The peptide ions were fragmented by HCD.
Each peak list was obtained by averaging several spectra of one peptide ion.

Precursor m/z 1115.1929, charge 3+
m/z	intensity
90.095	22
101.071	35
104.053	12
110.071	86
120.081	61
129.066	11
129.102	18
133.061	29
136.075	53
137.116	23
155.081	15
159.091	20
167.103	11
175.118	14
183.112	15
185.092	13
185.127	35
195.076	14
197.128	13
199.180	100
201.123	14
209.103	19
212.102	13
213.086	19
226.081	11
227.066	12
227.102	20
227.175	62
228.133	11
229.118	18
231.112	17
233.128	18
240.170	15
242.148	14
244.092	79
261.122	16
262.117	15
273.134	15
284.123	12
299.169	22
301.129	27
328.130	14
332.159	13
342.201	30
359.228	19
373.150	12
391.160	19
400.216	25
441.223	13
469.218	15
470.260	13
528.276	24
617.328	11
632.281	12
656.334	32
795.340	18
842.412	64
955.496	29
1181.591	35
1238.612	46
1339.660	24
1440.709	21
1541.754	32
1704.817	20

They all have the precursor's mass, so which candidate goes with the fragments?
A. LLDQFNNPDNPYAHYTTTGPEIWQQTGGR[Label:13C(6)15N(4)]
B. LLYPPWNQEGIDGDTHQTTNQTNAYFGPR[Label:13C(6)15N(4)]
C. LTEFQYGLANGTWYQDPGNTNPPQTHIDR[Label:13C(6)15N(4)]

Answer: A
Matching b and y ions: 18 for A, 2 for B and 1 for C.

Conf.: 99%
Fragment ions: 185.127 y1+ +R[Label:13C(6)15N(4)]; 242.148 y2+ +G; 299.169 y3+ +G; 400.216 y4+ +T; 528.276 y5+ +Q; 656.334 y6+ +Q; 842.412 y7+ +W; 955.496 y8+ +I; 1181.591 y10+ +PE; 1238.612 y11+ +G; 1339.660 y12+ +T; 1440.709 y13+ +T; 1541.754 y14+ +T; 1704.817 y15+ +Y; 227.175 b2+ +LL; 342.201 b3+ +D; 470.260 b4+ +Q; 617.328 b5+ +F; 199.180 a2+; 155.081 int GP; 185.092 int PD-CO; 201.123 int LD-CO; 209.103 int AH; 212.102 int NP; 213.086 int PD; 227.102 int PE; 229.118 int LD; 233.128 int PY-CO; 244.092 int DQ; 261.122 int PY; 262.117 int FN; 273.134 int HY-CO; 284.123 int GPE; 301.129 int HY; 332.159 int PYA; 391.160 int DQF; 469.218 int PYAH; 632.281 int PYAHY; 101.071 Imm-Q; 110.071 Imm-H; 120.081 Imm-F; 136.075 Imm-Y; 159.091 Imm-W